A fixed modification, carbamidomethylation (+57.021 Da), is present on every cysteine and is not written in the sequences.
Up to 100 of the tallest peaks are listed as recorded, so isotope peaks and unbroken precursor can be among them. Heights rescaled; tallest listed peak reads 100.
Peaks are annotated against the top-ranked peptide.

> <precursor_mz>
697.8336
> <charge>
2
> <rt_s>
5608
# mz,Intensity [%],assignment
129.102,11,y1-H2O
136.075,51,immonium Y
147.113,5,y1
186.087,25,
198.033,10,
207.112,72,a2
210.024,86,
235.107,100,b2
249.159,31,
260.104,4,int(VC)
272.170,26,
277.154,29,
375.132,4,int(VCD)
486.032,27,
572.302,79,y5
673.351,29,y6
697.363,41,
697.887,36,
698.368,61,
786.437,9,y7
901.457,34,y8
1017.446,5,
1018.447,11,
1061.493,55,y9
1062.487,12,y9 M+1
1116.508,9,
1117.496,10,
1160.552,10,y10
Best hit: AYVCDLTPEQAK
Assignment confidence: 99%
Other contenders: -
PTMs: only the fixed ones; Formula: C60H95N15O21S; Precursor error: -1.5 ppm; Matched intensity: 54%; Bond coverage: 7 of 11; Protein: Glutamine--tRNA ligase (glnS, Q88IU5); Residues: 133-144; Observed mass: 1393.653 Da; Stretches of unproven order: A1-Y2, P8-A11

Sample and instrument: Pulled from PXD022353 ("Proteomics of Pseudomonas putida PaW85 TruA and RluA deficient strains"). Origin (species): Pseudomonas putida KT2440. The sample: strain: PaW85 (KT2440 isogenic); material: whole cells; genotype: truA deletion; medium: M9 glucose + casamino acids; time: mid-log phase. The peptides result from digestion with trypsin. Measured on LTQ Orbitrap XL.